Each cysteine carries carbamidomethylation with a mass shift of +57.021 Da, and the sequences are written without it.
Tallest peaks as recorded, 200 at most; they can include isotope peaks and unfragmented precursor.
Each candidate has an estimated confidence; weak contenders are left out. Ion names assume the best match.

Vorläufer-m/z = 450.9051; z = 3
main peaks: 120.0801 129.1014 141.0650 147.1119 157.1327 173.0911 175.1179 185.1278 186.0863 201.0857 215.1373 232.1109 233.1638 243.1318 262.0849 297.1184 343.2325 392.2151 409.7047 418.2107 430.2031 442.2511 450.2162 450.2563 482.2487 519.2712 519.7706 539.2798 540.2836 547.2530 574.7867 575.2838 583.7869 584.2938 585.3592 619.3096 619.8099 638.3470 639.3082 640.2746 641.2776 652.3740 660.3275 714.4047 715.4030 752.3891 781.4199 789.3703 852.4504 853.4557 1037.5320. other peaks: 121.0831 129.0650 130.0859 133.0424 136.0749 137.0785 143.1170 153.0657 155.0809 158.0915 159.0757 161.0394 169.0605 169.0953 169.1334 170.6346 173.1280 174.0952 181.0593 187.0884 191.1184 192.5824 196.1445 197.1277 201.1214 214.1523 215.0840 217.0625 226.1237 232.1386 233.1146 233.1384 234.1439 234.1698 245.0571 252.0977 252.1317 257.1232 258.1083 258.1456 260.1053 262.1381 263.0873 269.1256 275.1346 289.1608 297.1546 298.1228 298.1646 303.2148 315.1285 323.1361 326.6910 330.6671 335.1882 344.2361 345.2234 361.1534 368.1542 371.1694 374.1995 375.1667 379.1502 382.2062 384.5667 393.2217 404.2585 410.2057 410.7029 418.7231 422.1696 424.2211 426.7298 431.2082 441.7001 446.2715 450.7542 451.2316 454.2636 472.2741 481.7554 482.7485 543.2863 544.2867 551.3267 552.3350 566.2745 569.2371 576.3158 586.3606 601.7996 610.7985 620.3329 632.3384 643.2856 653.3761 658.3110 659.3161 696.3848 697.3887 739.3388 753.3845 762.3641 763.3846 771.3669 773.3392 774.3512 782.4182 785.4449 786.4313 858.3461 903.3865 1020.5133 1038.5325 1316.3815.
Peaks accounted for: y1 +R (175.1179), y2 +K (303.2148), y3 +T (404.2585), y4 +F (551.3267), y5 +T (652.3740), y5++ (326.6910), y6 +E (781.4199), y7 +A (852.4504), y7++ (426.7298), y9 +GQ (1037.5320), y9++ (519.2712), y10++ +E (583.7869), y11++ +A (619.3096), b2 +IA (185.1278), y1-NH3 (158.0915), y6-H2O++ (382.2062), y8-H2O++ (481.7554), y8-NH3++ (482.2487), y9-NH3 (1020.5133), y10-H2O++ (574.7867), y10-NH3++ (575.2838), y11-NH3++ (610.7985), a2 (157.1327), int(GQA) (257.1232), int(AEG) (258.1083), int(EGQ-H2O) (297.1184), int(EGQ) (315.1285), imm. F (120.0801), imm. F isotope (121.0831), int(EGQ-H2O) isotope (298.1228), y8-NH3++ isotope (482.7485), y9++ isotope (519.7706), y4 isotope (552.3350), y10++ isotope (584.2938), y11++ isotope (619.8099), y5 isotope (653.3761), y6 isotope (782.4182), y7 isotope (853.4557), y9 isotope (1038.5325)
Best candidate: IAEGQAETFTKR
Match confidence: very strong, 99%
PTMs: none; Chemical formula: C58H95N17O20; Mass error: -0.3 ppm; Matched intensity: 29%; Bond coverage: 10 of 11; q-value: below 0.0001; Source protein: Nitric oxide synthase-interacting protein homolog (R05G6.4, Q21755); Protein positions: 101-112; Organism: Caenorhabditis elegans

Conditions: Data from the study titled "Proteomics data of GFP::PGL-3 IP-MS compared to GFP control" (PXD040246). The sample was prepared from Caenorhabditis elegans. Conditions of this sample: material: embryos; treatment: heat stress (26 °C); extract: GFP-Trap immunoprecipitation. Cleaved with trypsin. Acquired on Orbitrap Exploris 480 with HCD.